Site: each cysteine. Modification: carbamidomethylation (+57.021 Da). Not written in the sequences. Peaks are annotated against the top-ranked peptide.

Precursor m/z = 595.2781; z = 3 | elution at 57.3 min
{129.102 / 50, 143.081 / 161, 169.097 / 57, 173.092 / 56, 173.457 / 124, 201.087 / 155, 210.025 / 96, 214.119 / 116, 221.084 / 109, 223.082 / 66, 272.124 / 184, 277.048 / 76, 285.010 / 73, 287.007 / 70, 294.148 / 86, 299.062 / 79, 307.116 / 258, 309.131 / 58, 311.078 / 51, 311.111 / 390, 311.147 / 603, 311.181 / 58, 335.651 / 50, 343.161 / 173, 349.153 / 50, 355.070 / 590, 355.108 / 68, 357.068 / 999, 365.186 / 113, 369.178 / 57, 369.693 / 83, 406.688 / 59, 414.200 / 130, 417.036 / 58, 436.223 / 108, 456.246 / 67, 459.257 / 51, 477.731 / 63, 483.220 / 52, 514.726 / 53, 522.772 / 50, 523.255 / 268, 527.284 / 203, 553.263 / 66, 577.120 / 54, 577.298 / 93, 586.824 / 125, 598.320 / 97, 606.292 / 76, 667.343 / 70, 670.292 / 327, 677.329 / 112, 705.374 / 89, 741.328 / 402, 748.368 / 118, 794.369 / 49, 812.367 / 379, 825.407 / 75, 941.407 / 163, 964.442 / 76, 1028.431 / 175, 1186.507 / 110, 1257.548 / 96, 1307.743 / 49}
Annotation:
  294.148 y2 +M(+15.99)K
  365.186 y3 +A
  436.223 y4 +A
  523.255 y5 +S
  670.292 y6 +M(+15.99)
  335.651 y6²⁺
  741.328 y7 +A
  812.367 y8 +A
  406.688 y8²⁺
  941.407 y9 +E
  1028.431 y10 +S
  514.726 y10²⁺
  1186.507 y12 +SA
  1257.548 y13 +A
  143.081 b2 +AA
  214.119 b3 +A
  343.161 b4 +E
  414.200 b5 +A
  527.284 b6 +I
  598.320 b7 +A
  129.102 y1-H2O
  459.257 y5-CH4SO
  606.292 y6-CH4SO
  677.329 y7-CH4SO
  748.368 y8-CH4SO
  964.442 y10-CH4SO
  667.343 b8-H2O
  825.407 b10-H2O
  272.124 internal AAE
Possible sequences:
- AAAEAIASASEAAM(+15.99)SAAM(+15.99)K: firm
PTMs: oxidation on M14 and oxidation on M18
Explained intensity: 45%
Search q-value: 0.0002
Measured neutral mass: 1782.812 Da
Residues the ladder does not order: S8-A9, M18-K19

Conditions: The biological source of the sample is Dehalococcoides mccartyi CBDB1. The study examines how the proteome and the lysine acetylome of the organohalide-respiring bacterium Dehalococcoides mccartyi strain CBDB1 change across growth phases when it grows on 1,2,3-trichlorobenzene. Triplicate cultures were harvested in exponential and stationary phase. A second experiment also covered the inoculum and a control culture without electron acceptor, alongside transcript quantification of reductive dehalogenase genes. Recorded for this sample: strain: CBDB1; material: cells; medium: carbonate-buffered synthetic medium with acetate, hydrogen and 1,2,3-trichlorobenzene. Digested with trypsin.